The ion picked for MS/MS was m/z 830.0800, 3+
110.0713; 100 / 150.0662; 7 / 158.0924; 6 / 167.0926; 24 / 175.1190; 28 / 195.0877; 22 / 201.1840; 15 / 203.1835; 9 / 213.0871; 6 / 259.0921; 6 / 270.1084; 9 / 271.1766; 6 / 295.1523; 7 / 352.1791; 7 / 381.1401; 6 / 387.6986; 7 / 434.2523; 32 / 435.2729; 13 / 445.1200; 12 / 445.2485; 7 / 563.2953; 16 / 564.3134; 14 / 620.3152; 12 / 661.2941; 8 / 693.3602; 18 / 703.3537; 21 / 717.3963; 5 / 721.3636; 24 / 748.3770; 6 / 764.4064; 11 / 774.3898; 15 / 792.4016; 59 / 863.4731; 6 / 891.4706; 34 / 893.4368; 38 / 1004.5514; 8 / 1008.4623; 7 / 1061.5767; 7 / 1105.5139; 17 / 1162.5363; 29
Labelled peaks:
  110.0713 imm H
  158.0924 y1-NH3
  167.0926 internal GH-CO
  175.1190 y1
  195.0877 internal GH
  213.0871 internal PD
  259.0921 internal EE
  270.1084 internal GPD
  271.1766 y2-NH3
  434.2523 b1
  435.2729 y3
  563.2953 b2
  564.3134 y4
  620.3152 b3
  693.3602 y5
  703.3537 b4-H2O
  721.3636 b4
  764.4064 a5
  774.3898 b5-H2O
  792.4016 b5
  863.4731 a6
  891.4706 b6
  893.4368 y7
  1004.5514 b7
  1008.4623 y8
  1061.5767 b8
  1105.5139 y9
  1162.5363 y10
Putative peptide: (+304.21)-EEGTAVLGAGHGPDAEEEFLR
P(correct): 0.99
Also possible: none in contention
Mods: an iTRAQ 8-plex tag on the N-terminus; Elemental formula: C100[13C]7H166N29[15N]O38; Calculated mass: 2487.2185 Da; Precursor error: -0.1 ppm; Matched intensity: 86%; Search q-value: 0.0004; Residues the ladder does not order: A9-H11, A15-E16, F19-L20

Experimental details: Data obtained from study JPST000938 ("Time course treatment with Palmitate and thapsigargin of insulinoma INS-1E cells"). Biological source: Rattus rattus. Cleavage enzyme: trypsin. Precursors were fragmented using HCD; instrument: LTQ Orbitrap Velos.